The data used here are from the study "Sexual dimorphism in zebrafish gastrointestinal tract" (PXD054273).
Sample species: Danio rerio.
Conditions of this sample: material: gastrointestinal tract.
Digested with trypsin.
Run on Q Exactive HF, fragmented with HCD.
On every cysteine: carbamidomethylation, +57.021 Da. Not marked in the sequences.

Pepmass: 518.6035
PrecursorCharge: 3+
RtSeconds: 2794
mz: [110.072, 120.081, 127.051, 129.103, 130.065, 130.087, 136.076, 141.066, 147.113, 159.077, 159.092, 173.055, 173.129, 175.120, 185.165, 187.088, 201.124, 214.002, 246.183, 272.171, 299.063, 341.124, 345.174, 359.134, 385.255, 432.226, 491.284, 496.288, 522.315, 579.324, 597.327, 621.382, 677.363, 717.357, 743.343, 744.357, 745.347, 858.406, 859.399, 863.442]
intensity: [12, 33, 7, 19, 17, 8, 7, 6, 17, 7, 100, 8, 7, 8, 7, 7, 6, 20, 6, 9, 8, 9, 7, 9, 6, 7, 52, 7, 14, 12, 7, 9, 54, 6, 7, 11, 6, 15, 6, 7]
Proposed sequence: KNPGVTVNFSEFSK [fairly high]
Modified residues: none | Molecular formula: C70H108N18O22 | Monoisotopic mass: 1552.7886 Da | Precursor error: +0.1 ppm | Share of listed intensity explained: 22% | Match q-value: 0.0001 | From protein: High mobility group protein B3b (hmgb3b, Q567G0) | Protein's organism: Danio rerio | Measured neutral mass: 1552.789 Da
Peak labels: {"imm. F": 120.081, "y1-H2O": 129.103, "y1-NH3": 130.087, "y1": 147.113, "b5": 496.288, "b6-H2O": 579.324, "b6": 597.327, "y6": 744.357, "y7": 858.406}
Further peaks fit a co-eluting peptide: GDWWGSTVK, 2+, precursor 518.25. Ions: b2 173.055, y2 246.183, b3 359.134, y5 491.284, y6 677.363, y7 863.442